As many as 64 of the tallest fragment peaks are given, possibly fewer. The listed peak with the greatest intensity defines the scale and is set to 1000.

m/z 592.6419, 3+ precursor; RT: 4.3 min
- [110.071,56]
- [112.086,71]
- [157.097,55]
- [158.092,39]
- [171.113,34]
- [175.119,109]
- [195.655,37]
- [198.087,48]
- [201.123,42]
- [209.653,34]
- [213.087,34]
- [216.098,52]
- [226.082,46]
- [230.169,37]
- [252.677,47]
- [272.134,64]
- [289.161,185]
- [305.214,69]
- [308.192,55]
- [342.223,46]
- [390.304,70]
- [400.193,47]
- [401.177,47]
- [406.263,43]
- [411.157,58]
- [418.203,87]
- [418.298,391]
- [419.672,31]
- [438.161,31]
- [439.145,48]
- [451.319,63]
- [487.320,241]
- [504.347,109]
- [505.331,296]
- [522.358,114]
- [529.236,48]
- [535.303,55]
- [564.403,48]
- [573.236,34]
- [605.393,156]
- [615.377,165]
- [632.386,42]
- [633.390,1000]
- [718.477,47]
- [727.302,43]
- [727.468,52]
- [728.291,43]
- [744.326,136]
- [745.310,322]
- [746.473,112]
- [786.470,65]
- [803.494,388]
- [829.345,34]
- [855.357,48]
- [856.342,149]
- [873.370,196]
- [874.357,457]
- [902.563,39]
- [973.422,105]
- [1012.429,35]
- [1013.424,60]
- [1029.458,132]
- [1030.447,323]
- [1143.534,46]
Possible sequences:
1. [TMTpro]-LSQIGVEN[Ammonia-loss]TEENR 0.75
Assigned peaks: 175.119 y(1), 289.161 y(2), 418.203 y(3), 745.310 y(6), 874.357 y(7), 973.422 y(8), 1030.447 y(9), 1143.534 y(10), 418.298 b(1), 505.331 b(2), 633.390 b(3), 746.473 b(4), 803.494 b(5), 902.563 b(6), 158.092 y(1)-NH3, 272.134 y(2)-NH3, 400.193 y(3)-H2O, 401.177 y(3)-NH3, 529.236 y(4)-H2O, 727.302 y(6)-H2O, 728.291 y(6)-NH3, 856.342 y(7)-H2O, 1012.429 y(9)-H2O, 1013.424 y(9)-NH3, 487.320 b(2)-H2O, 615.377 b(3)-H2O, 786.470 b(5)-NH3, 390.304 a(1), 605.393 a(3), 718.477 a(4), 157.097 internal GV, 171.113 internal IG, 198.087 internal SQ-H2O, 216.098 internal SQ, 112.086 immonium R-NH3, 305.214 whole tag

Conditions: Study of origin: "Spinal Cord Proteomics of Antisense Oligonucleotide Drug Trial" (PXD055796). The sample derives from Homo sapiens. Recorded for this sample: run type: fraction series; material: spinal cord tissue; extract: high-pH reversed-phase peptide fraction; fraction: 58. The peptides come from proteins digested with trypsin. Recorded with HCD fragmentation (instrument: Orbitrap Astral).